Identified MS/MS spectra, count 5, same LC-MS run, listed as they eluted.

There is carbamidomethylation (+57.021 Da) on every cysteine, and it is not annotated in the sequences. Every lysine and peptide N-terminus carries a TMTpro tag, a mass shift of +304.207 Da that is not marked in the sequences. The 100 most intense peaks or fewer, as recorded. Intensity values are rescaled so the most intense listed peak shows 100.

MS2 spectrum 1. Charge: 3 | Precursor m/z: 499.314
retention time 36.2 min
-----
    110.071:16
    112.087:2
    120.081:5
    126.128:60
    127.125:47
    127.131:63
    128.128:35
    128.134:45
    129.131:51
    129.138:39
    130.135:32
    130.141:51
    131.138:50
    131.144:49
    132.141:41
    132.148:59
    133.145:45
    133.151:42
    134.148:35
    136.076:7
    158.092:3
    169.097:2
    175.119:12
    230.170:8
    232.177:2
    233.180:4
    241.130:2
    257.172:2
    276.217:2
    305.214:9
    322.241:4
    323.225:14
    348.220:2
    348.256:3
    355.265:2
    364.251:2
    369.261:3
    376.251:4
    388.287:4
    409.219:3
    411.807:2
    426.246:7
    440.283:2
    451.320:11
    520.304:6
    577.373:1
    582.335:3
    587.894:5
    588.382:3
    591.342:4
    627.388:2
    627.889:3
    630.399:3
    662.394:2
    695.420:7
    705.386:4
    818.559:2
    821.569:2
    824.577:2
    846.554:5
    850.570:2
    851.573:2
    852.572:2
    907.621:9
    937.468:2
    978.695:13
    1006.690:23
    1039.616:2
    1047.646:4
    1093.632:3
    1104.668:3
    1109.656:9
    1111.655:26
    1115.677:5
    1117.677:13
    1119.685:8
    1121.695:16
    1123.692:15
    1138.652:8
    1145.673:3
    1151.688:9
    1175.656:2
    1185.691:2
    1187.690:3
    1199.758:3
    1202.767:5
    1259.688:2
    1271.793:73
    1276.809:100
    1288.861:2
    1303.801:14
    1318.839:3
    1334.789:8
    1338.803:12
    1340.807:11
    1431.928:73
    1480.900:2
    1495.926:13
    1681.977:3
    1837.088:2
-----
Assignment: KLGVPAM[Oxidation]R
Confidence: 0.90
Mods: oxidation on M7 | Monoisotopic mass: 1494.9201 Da
Marked peaks:
- R-NH3 immonium, 112.087
- tag reporter, 126.128
- tag reporter, 127.125
- tag reporter, 127.131
- tag reporter, 128.128
- tag reporter, 128.134
- tag reporter, 129.131
- tag reporter, 129.138
- tag reporter, 130.135
- tag reporter, 130.141
- tag reporter, 131.138
- tag reporter, 131.144
- tag reporter, 132.141
- tag reporter, 132.148
- tag reporter, 133.145
- tag reporter, 133.151
- tag reporter, 134.148
- y1-NH3, 158.092
- y1, 175.119
- intact tag, 305.214
- b1++, 369.261
- y4-CH4SO, 426.246
- y6-CH4SO, 582.335
- b6++, 587.894
- y7-CH4SO, 695.420
- b3, 907.621
- a4, 978.695
- b4, 1006.690
- b7-H2O, 1303.801
- precursor, 1495.926

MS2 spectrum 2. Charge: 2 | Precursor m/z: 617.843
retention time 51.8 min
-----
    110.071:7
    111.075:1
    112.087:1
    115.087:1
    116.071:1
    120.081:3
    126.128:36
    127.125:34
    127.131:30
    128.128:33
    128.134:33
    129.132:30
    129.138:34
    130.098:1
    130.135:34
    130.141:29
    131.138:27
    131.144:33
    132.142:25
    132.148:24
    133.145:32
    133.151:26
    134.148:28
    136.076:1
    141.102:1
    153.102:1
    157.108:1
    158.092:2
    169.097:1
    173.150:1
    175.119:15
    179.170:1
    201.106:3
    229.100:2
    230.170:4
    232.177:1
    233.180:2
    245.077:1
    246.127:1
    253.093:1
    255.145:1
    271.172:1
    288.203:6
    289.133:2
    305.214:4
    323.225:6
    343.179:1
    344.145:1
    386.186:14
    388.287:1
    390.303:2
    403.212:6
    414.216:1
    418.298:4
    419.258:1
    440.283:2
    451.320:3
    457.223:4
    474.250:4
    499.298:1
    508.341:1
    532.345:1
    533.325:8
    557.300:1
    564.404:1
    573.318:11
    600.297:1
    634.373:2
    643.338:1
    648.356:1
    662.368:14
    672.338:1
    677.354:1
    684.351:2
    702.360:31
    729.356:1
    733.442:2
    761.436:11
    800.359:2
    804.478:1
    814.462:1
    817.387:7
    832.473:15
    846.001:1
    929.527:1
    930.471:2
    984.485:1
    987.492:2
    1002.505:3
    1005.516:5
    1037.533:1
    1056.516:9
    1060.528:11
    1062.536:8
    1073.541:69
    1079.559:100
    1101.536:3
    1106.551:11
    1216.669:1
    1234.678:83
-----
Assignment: IDEVAPMR
Confidence: 0.99
Mods: only the fixed ones | Monoisotopic mass: 1233.6712 Da
Marked peaks:
- R-NH3 immonium, 112.087
- tag reporter, 126.128
- tag reporter, 127.125
- tag reporter, 127.131
- tag reporter, 128.128
- tag reporter, 128.134
- tag reporter, 129.132
- tag reporter, 129.138
- tag reporter, 130.135
- tag reporter, 130.141
- tag reporter, 131.138
- tag reporter, 131.144
- tag reporter, 132.142
- tag reporter, 132.148
- tag reporter, 133.145
- tag reporter, 133.151
- tag reporter, 134.148
- y1-H2O, 157.108
- y1-NH3, 158.092
- y1, 175.119
- y2-NH3, 289.133
- intact tag, 305.214
- internal DEV, 344.145
- y3-NH3, 386.186
- a1, 390.303
- y3, 403.212
- b1, 418.298
- y4-NH3, 457.223
- y4, 474.250
- b2, 533.325
- y5, 573.318
- a3, 634.373
- b3, 662.368
- y6-H2O, 684.351
- y6, 702.360
- a4, 733.442
- b4, 761.436
- y7-NH3, 800.359
- a5, 804.478
- b5-H2O, 814.462
- y7, 817.387
- b5, 832.473
- b6, 929.527
- precursor, 1234.678

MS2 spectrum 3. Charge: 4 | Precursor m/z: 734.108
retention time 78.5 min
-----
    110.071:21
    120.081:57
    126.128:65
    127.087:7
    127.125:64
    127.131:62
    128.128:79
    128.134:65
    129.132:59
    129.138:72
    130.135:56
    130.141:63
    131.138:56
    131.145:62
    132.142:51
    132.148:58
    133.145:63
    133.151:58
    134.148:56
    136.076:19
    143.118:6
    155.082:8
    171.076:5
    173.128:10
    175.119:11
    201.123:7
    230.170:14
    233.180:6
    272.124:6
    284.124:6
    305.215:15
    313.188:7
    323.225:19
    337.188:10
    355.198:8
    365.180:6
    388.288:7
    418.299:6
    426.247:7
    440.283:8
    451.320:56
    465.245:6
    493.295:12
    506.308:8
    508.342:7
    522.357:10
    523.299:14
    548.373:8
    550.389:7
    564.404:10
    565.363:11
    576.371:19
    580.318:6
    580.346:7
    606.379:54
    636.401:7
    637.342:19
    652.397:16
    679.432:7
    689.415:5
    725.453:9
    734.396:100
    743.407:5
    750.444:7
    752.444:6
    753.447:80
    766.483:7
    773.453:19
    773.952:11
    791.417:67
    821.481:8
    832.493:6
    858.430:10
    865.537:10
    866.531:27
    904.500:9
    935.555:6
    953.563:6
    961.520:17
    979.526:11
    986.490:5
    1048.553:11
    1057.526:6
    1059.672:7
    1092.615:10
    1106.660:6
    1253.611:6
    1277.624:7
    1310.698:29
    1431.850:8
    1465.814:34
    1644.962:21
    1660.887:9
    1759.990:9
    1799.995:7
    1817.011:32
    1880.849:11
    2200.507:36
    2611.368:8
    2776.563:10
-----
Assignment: STLFLSTDAGDEDGGDSGLGPGGPPGPR
Confidence: 0.99
Mods: only the fixed ones | Monoisotopic mass: 2932.4011 Da
Marked peaks:
- F immonium, 120.081
- tag reporter, 126.128
- tag reporter, 127.125
- tag reporter, 127.131
- tag reporter, 128.128
- tag reporter, 128.134
- tag reporter, 129.132
- tag reporter, 129.138
- tag reporter, 130.135
- tag reporter, 130.141
- tag reporter, 131.138
- tag reporter, 131.145
- tag reporter, 132.142
- tag reporter, 132.148
- tag reporter, 133.145
- tag reporter, 133.151
- tag reporter, 134.148
- y1, 175.119
- intact tag, 305.215
- y4, 426.247
- b2, 493.295
- y5, 523.299
- y6, 580.318
- b3, 606.379
- y7, 637.342
- a4, 725.453
- b4, 753.447
- y9, 791.417
- b5, 866.531
- y10, 904.500
- b6-H2O, 935.555
- b6, 953.563
- y11, 961.520
- y12, 1048.553
- y15, 1277.624

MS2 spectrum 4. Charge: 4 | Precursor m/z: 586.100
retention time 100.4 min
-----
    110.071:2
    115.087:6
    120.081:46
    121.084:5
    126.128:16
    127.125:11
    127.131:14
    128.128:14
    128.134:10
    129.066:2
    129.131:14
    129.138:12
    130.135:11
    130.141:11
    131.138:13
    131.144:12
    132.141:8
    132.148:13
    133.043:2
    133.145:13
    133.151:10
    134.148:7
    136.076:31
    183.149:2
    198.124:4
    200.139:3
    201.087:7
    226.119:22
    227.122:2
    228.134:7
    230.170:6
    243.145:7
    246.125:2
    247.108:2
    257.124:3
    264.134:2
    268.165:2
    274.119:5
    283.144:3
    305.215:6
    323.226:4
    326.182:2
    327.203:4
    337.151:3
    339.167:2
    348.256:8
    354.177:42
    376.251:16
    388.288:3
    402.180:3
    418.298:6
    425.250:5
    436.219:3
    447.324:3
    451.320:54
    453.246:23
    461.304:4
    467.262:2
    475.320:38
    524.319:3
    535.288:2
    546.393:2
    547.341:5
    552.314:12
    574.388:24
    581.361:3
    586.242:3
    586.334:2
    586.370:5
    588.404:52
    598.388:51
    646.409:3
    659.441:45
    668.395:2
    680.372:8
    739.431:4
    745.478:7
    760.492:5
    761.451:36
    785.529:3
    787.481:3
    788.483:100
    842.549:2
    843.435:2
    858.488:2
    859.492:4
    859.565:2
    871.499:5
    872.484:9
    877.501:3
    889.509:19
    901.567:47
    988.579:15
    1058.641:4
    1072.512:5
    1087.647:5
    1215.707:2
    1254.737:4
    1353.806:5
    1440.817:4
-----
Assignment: AVLAELPQQVVQYFK
Confidence: 0.99
Mods: only the fixed ones | Monoisotopic mass: 2340.3702 Da
Marked peaks:
- F immonium, 120.081
- F immonium M+1, 121.084
- tag reporter, 126.128
- tag reporter, 127.125
- tag reporter, 127.131
- tag reporter, 128.128
- tag reporter, 128.134
- tag reporter, 129.131
- tag reporter, 129.138
- tag reporter, 130.135
- tag reporter, 130.141
- tag reporter, 131.138
- tag reporter, 131.144
- tag reporter, 132.141
- tag reporter, 132.148
- tag reporter, 133.145
- tag reporter, 133.151
- tag reporter, 134.148
- Y immonium, 136.076
- internal PQ-CO, 198.124
- internal QV-CO, 200.139
- internal AE, 201.087
- internal PQ, 226.119
- internal PQ M+1, 227.122
- internal QV, 228.134
- internal QQ, 257.124
- intact tag, 305.215
- internal QVV, 327.203
- a1, 348.256
- internal PQQ, 354.177
- b1, 376.251
- a2, 447.324
- y1, 451.320
- internal PQQV, 453.246
- internal LPQQ, 467.262
- b2, 475.320
- internal PQQVV, 552.314
- y2-NH3, 581.361
- b3, 588.404
- y2, 598.388
- b4, 659.441
- internal PQQVVQ, 680.372
- a5, 760.492
- y3, 761.451
- b5, 788.483
- y4-H2O, 871.499
- y4-NH3, 872.484
- y12++, 877.501
- y4, 889.509
- b6, 901.567
- y5, 988.579
- y6, 1087.647
- y7, 1215.707
- b9, 1254.737
- b10, 1353.806
- y9, 1440.817

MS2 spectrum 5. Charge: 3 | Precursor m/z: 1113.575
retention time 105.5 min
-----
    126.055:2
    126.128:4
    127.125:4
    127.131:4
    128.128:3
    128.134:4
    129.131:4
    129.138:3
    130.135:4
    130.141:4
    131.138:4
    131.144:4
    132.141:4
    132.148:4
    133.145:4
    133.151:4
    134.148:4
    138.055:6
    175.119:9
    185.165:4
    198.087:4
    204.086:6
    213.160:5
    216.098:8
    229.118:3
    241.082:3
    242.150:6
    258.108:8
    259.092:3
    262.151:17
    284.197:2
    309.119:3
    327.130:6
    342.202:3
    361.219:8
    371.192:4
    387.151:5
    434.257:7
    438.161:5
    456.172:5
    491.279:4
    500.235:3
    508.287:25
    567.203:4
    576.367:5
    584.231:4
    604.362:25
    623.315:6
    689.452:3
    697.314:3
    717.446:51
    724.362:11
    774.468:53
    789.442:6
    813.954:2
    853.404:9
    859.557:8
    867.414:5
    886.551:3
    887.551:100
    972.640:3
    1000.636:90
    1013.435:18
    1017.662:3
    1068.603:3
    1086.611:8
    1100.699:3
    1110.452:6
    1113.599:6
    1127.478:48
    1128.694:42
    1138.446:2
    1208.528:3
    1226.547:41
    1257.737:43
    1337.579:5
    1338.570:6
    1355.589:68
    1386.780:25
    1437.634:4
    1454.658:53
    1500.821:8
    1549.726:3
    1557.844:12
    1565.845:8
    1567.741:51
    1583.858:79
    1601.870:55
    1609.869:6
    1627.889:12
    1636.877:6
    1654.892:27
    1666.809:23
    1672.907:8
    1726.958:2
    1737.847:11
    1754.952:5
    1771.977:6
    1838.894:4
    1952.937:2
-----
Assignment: EGLIGLLQEENTAVLVEVNCETDFVSR
Confidence: 0.99
Mods: only the fixed ones | Monoisotopic mass: 3337.7036 Da
Marked peaks:
- tag reporter, 126.128
- tag reporter, 127.125
- tag reporter, 127.131
- tag reporter, 128.128
- tag reporter, 128.134
- tag reporter, 129.131
- tag reporter, 129.138
- tag reporter, 130.135
- tag reporter, 130.141
- tag reporter, 131.138
- tag reporter, 131.144
- tag reporter, 132.141
- tag reporter, 132.148
- tag reporter, 133.145
- tag reporter, 133.151
- tag reporter, 134.148
- y1, 175.119
- internal VL-CO, 185.165
- internal NT-H2O, 198.087
- internal VL, 213.160
- internal NT, 216.098
- internal VE, 229.118
- internal EE-H2O, 241.082
- internal LQ, 242.150
- internal QE, 258.108
- internal EE, 259.092
- y2, 262.151
- internal GLI, 284.197
- internal LVE, 342.202
- y3, 361.219
- internal LQE, 371.192
- internal QEE, 387.151
- b1, 434.257
- b2, 491.279
- internal LQEE, 500.235
- y4, 508.287
- a3, 576.367
- b3, 604.362
- y5, 623.315
- a4, 689.452
- b4, 717.446
- y6, 724.362
- b5, 774.468
- y7, 853.404
- a6, 859.557
- b6, 887.551
- a7, 972.640
- b7, 1000.636
- y8, 1013.435
- a8, 1100.699
- y9-NH3, 1110.452
- y9, 1127.478
- b8, 1128.694
- y10-H2O, 1208.528
- y10, 1226.547
- b9, 1257.737
- y11-H2O, 1337.579
- y11-NH3, 1338.570
- y11, 1355.589
- b10, 1386.780
- y12-NH3, 1437.634
- y12, 1454.658
- b11, 1500.821
- y13-H2O, 1549.726
- y13, 1567.741
- b12-H2O, 1583.858
- b12, 1601.870
- b13-H2O, 1654.892
- y14, 1666.809
- b13, 1672.907
- y15, 1737.847
- b14-NH3, 1754.952
- b14, 1771.977
- y16, 1838.894
- y17, 1952.937

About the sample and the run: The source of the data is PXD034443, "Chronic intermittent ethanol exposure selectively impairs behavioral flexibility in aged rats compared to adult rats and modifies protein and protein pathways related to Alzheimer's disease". Taxon: Rattus norvegicus. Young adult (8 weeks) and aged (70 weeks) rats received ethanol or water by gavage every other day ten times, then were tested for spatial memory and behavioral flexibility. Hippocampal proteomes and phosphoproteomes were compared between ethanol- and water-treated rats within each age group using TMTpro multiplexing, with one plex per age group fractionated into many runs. Hippocampus homogenized in 8 M urea/HEPES by sonication, reduced with TCEP, alkylated with iodoacetamide, trypsin digested; TMTpro labelled, fractionated, phosphopeptides enriched for phospho runs; analysed on Q Exactive HF. Experimental condition: material: hippocampus; time: young adult (8 weeks old at start); tmt mix: ethanol gavage and water gavage rats; fraction: 19. Peptides were produced with trypsin as the protease. Instrument: Q Exactive HF.